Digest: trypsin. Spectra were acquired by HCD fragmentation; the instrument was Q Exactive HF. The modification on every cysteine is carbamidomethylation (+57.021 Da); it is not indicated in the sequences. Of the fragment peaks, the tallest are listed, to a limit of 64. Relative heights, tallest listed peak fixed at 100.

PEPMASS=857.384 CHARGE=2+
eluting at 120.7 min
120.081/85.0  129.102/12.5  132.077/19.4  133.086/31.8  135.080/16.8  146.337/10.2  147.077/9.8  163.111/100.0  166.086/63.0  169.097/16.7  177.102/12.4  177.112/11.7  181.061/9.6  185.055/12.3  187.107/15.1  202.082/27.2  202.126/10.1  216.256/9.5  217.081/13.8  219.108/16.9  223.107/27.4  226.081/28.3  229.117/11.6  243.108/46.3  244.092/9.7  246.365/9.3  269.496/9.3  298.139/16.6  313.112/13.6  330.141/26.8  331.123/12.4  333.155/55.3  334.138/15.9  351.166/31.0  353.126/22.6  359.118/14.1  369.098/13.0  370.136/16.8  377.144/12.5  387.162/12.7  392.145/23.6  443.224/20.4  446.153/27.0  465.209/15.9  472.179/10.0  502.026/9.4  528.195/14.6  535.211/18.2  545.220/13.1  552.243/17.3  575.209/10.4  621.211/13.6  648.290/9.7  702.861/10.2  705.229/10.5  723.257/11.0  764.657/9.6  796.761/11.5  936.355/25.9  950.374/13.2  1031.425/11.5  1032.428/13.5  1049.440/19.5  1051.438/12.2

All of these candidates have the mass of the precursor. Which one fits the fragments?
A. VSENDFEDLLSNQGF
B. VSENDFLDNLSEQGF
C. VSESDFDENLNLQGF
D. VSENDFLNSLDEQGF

Best fit: A
In terms of matched b and y ions, the counts are 9 for A, 5 for B, 4 for C and 5 for D.

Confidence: high, 99%
Fragment assignments: imm F = 120.081, y1 = 166.086, b2-H2O = 169.097, b2 = 187.107, y2 = 223.107, b3-H2O = 298.139, int. SEN-H2O = 313.112, int. SNQ = 330.141, int. SEN = 331.123, y3-H2O = 333.155, y3-NH3 = 334.138, y3 = 351.166, int. END = 359.118, int. NDF = 377.144, int. SNQG = 387.162, int. DFE = 392.145, int. LSNQ = 443.224, int. SEND = 446.153, y4 = 465.209, b5-NH3 = 528.195, y5-NH3 = 535.211, b5 = 545.220, y5 = 552.243, b8 = 936.355, b9-H2O = 1031.425, b9-H2O isotope = 1032.428, b9 = 1049.440